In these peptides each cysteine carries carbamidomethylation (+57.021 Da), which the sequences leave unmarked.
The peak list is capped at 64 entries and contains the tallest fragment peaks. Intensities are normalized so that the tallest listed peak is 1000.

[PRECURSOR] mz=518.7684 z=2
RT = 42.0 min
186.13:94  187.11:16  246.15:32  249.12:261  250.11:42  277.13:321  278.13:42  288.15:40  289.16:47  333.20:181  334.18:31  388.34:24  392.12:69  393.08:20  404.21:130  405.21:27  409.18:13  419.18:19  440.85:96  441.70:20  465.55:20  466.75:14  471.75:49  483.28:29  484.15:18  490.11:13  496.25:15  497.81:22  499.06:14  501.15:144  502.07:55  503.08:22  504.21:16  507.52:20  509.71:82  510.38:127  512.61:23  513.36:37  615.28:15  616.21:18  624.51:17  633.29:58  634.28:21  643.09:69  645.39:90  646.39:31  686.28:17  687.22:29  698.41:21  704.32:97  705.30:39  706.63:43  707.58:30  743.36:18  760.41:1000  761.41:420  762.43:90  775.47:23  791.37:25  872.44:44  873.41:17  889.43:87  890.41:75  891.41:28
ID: FEDQLASVK (very high, 99%)
Elemental formula: C46H73N11O16
Monoisotopic mass: 1035.5237 Da
Precursor mass error: -1.4 ppm
Cleavages seen: 7 of 8
Source protein: Isocitrate lyase (aceA, P0A9G6)
Residues: 185-193
Taxon: Escherichia coli
Observed mass: 1035.522 Da
Specificity: one end was not made by the enzyme
Order not shown by the fragments: Q4-L5
What each peak is:
y2: 246.15
a2: 249.12
b2: 277.13
y3: 333.20
b3: 392.12
b3 isotope: 393.08
y4: 404.21
y4 isotope: 405.21
precursor-H2O^2: 509.71
b5: 633.29
b5 isotope: 634.28
y6: 645.39
y6 isotope: 646.39
b6-NH3: 687.22
b6: 704.32
b6 isotope: 705.30
y7: 760.41
y7 isotope: 761.41
b7: 791.37
y8: 889.43
b8: 890.41
b8 isotope: 891.41

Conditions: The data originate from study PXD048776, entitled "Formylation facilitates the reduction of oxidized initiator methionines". The material is from Escherichia coli. Experimental condition: method: C18 nanoLC, Orbitrap Fusion Lumos, positive mode, DDA CID. The peptides come from proteins digested with trypsin. Peptide fragmentation: CID. The fragment scans are low resolution (about ±0.5 m/z).